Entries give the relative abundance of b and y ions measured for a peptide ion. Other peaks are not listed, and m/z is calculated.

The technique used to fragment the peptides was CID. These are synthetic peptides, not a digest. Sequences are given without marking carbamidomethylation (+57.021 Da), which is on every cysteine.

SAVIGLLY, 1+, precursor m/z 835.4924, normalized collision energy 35
654.419 -> 100 = b7
541.334 -> 53 = b6
578.355 -> 13 = y5
428.250 -> 8 = b5
677.423 -> 4 = y6
465.271 -> 3 = y4
371.229 -> 2 = b4
295.165 -> 1 = y2

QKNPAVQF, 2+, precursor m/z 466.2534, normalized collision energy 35
294.145 -> 100 = y2
383.714 -> 84 = b7(2+)
166.086 -> 55 = y1
638.362 -> 55 = b6
393.213 -> 38 = y3
561.303 -> 32 = y5
675.346 -> 23 = y6
766.421 -> 22 = b7
371.204 -> 13 = b3
539.294 -> 9 = b5
319.685 -> 8 = b6(2+)
402.224 -> 4 = y7(2+)
803.441 -> 4 = y7
234.632 -> 3 = b4(2+)
257.161 -> 3 = b2
270.150 -> 1 = b5(2+)

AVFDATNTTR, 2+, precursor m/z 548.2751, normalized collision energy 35
463.222 -> 100 = y8(2+)
925.437 -> 50 = y8
592.305 -> 29 = y5
778.369 -> 25 = y7
663.342 -> 18 = y6
504.245 -> 16 = b5
491.257 -> 15 = y4
433.208 -> 9 = b4
377.214 -> 8 = y3
171.113 -> 7 = b2
318.181 -> 7 = b3
605.293 -> 7 = b6
276.167 -> 6 = y2
820.384 -> 4 = b8
512.757 -> 3 = y9(2+)
719.336 -> 3 = b7
175.119 -> 2 = y1
921.431 -> 2 = b9

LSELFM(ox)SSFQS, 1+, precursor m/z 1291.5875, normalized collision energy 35
1186.545 -> 100 = b10
1058.486 -> 41 = b9
911.418 -> 21 = b8
737.354 -> 20 = b6
849.345 -> 17 = y7
702.276 -> 16 = y6
824.386 -> 12 = b7
962.429 -> 10 = y8
1091.471 -> 6 = y9
590.318 -> 4 = b5
555.241 -> 3 = y5
443.250 -> 2 = b4
468.209 -> 2 = y4

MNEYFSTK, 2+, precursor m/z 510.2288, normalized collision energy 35
774.367 -> 100 = y6
482.261 -> 67 = y4
888.410 -> 62 = y7
645.324 -> 52 = y5
246.091 -> 29 = b2
335.193 -> 23 = y3
375.133 -> 23 = b3
444.709 -> 6 = y7(2+)
685.265 -> 6 = b5
538.197 -> 5 = b4
248.160 -> 3 = y2
387.687 -> 2 = y6(2+)
772.297 -> 2 = b6
873.345 -> 1 = b7

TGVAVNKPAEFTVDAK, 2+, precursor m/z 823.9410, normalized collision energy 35
977.494 -> 100 = y9
1219.632 -> 40 = y11
1429.732 -> 28 = b14
1105.589 -> 17 = y10
695.372 -> 13 = y13(2+)
680.361 -> 9 = y6
1318.700 -> 9 = y12
329.182 -> 8 = b4
670.388 -> 8 = b7
1314.705 -> 8 = b13
428.250 -> 7 = b5
659.854 -> 6 = y12(2+)
967.521 -> 6 = b10
333.177 -> 5 = y3
533.293 -> 5 = y5
1114.589 -> 5 = b11
744.906 -> 4 = y14(2+)
809.404 -> 4 = y7
1500.769 -> 4 = b15
258.145 -> 3 = b3
542.293 -> 3 = b6
715.370 -> 3 = b14(2+)
773.417 -> 3 = y15(2+)
1389.737 -> 3 = y13
432.245 -> 2 = y4
610.320 -> 2 = y11(2+)
838.478 -> 2 = b9
880.441 -> 2 = y8
1215.637 -> 2 = b12
608.322 -> 1 = b12(2+)
750.888 -> 1 = b15(2+)
767.441 -> 1 = b8

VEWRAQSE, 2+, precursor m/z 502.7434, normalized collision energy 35
776.369 -> 100 = y6
770.394 -> 58 = b6
229.118 -> 34 = b2
235.092 -> 26 = y2
857.426 -> 17 = b7
429.217 -> 14 = b7(2+)
453.209 -> 11 = y7(2+)
571.299 -> 10 = b4
590.289 -> 10 = y5
415.198 -> 8 = b3
642.336 -> 8 = b5
388.688 -> 5 = y6(2+)
434.188 -> 5 = y4
905.411 -> 5 = y7
148.060 -> 3 = y1
363.151 -> 3 = y3
385.701 -> 3 = b6(2+)
286.153 -> 1 = b4(2+)

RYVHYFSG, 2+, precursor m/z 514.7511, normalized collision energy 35
433.719 -> 100 = b6(2+)
360.185 -> 87 = b5(2+)
477.235 -> 59 = b7(2+)
419.240 -> 53 = b3
556.299 -> 51 = b4
719.362 -> 42 = b5
310.140 -> 11 = y3
278.653 -> 9 = b4(2+)
473.203 -> 8 = y4
610.262 -> 7 = y5
866.431 -> 6 = b6
163.071 -> 3 = y2
320.172 -> 1 = b2
709.330 -> 1 = y6

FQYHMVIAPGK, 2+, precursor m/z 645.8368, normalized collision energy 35
990.487 -> 100 = b8
301.187 -> 65 = y3
1015.539 -> 59 = y9
919.449 -> 42 = b7
852.476 -> 39 = y8
508.273 -> 35 = y9(2+)
715.417 -> 35 = y7
372.224 -> 31 = y4
276.134 -> 23 = b2
806.365 -> 22 = b6
576.257 -> 18 = b4
584.377 -> 17 = y6
707.297 -> 16 = b5
1143.598 -> 14 = y10
485.308 -> 12 = y5
439.198 -> 7 = b3
1144.561 -> 7 = b10
354.152 -> 5 = b5(2+)
426.742 -> 5 = y8(2+)
572.303 -> 5 = y10(2+)
204.134 -> 4 = y2
495.747 -> 2 = b8(2+)
1087.539 -> 2 = b9

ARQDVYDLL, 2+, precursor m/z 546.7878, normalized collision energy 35
481.241 -> 100 = b8(2+)
848.390 -> 13 = b7
523.276 -> 11 = y4
570.299 -> 11 = b5
961.474 -> 11 = b8
733.363 -> 7 = b6
245.186 -> 5 = y2
424.698 -> 4 = b7(2+)
360.213 -> 2 = y3

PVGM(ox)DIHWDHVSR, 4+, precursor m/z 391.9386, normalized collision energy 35
350.514 -> 100 = y8(3+)
456.875 -> 57 = y11(3+)
489.898 -> 28 = y12(3+)
516.212 -> 28 = b5
468.725 -> 26 = y7(2+)
435.201 -> 16 = b11(3+)
312.819 -> 11 = y7(3+)
361.219 -> 11 = y3
400.196 -> 11 = y6(2+)
262.151 -> 10 = y2
582.781 -> 9 = y9(2+)
249.643 -> 7 = y4(2+)
402.178 -> 7 = b10(3+)
602.764 -> 6 = b10(2+)
684.809 -> 6 = y11(2+)
197.128 -> 4 = b2
383.681 -> 4 = b7(2+)
307.156 -> 3 = y5(2+)
525.267 -> 3 = y8(2+)
534.234 -> 3 = b9(2+)
437.868 -> 2 = y10(3+)
498.278 -> 2 = y4
656.299 -> 2 = y10(2+)
175.119 -> 1 = y1
181.113 -> 1 = y3(2+)
613.305 -> 1 = y5